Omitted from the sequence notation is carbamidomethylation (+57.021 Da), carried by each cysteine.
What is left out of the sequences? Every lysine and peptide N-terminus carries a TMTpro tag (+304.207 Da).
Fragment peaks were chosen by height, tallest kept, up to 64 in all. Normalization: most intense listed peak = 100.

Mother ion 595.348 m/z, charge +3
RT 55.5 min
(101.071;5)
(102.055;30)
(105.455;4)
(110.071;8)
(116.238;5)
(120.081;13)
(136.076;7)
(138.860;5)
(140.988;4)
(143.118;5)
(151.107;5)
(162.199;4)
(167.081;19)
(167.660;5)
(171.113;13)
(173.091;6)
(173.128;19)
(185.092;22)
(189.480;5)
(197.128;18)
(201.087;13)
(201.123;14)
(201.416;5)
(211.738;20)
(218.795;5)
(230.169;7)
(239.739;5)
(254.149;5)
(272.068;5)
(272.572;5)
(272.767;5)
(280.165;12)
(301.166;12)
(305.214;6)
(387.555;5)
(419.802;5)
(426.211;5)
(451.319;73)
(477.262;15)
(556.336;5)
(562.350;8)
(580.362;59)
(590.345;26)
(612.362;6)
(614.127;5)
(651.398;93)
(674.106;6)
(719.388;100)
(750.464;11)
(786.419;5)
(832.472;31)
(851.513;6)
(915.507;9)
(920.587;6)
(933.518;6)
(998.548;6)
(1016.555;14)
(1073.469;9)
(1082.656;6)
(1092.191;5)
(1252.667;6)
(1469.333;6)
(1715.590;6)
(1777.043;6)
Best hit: GDLELTTVAEK - almost certain, 99%
Modifications: only the fixed ones; Chemical formula: C66[13C]14H136N14[15N]4O26; Cleavages seen: 9 of 10; From protein: Isoform 2 of CAP-Gly domain-containing linker protein 2 (CLIP2, Q9UDT6-2); Protein's organism: Homo sapiens; Measured neutral mass: 1783.022 Da; Order taken from the database: G1-D2
Peak labels:
102.055 immonium E
143.118 int VA-CO
171.113 int VA
173.091 int AE-CO
173.128 int TV-CO
201.087 int AE
201.123 int TV
305.214 intact tag
451.319 y1
477.262 b2
562.350 a3
580.362 y2
590.345 b3
651.398 y3
719.388 b4
750.464 y4
832.472 b5
851.513 y5
915.507 b6-H2O
933.518 b6
1016.555 b7-H2O

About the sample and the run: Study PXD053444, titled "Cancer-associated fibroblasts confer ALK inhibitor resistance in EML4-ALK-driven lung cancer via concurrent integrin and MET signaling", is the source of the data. This sample is of Homo sapiens origin. Sample conditions: run type: fraction series; extract: whole proteome (no phospho-enrichment); tmt channels: vehicle (DMSO) or ALK inhibitor (AL1), monoculture or coculture with fibroblasts, 4 replicates each; fraction: 11. Digestion of the proteins employed trypsin. Note that the data were acquired on Q Exactive with HCD fragmentation.